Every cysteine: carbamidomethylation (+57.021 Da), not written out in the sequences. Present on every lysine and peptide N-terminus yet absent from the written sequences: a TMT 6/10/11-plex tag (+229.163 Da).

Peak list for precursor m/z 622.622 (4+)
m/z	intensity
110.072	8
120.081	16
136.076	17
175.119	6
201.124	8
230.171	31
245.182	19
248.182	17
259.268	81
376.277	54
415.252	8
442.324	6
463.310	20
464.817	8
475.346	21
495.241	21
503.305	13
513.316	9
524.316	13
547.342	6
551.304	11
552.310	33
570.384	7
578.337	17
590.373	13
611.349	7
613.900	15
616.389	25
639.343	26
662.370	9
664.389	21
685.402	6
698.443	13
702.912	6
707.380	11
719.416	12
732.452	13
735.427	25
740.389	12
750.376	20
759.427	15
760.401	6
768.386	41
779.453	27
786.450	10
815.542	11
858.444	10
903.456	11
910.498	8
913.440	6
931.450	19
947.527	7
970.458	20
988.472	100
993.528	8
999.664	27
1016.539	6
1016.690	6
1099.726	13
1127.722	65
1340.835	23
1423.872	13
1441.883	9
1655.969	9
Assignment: KVEIAQVNTVDIEDVK [0.99]
Molecular formula: C102[13C]12H194N23[15N]3O34
Intensity explained: 29%
Backbone bonds with an ion: 13 of 15
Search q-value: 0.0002
Source protein: Manganese-dependent inorganic pyrophosphatase (ppaC, P37487)
Protein positions: 213-228
Order not fixed by the main ion series: K1-E3
Assignments:
  230.171 intact tag
  376.277 y1
  464.817 b4 2+
  475.346 y2
  590.373 y3
  613.900 b7 2+
  719.416 y4
  815.542 b3
  947.527 y6
  999.664 b5
  1099.726 a6
  1127.722 b6
  1340.835 b8
  1423.872 b9-H2O
  1441.883 b9
  1655.969 b11

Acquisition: Species: Bacillus subtilis PY79. Experimental condition: strain: PY79; material: mature spores; extract: high pH reversed-phase peptide fraction; fraction: 4. The enzyme used for digestion was trypsin. Mass spectrometer: Orbitrap Fusion.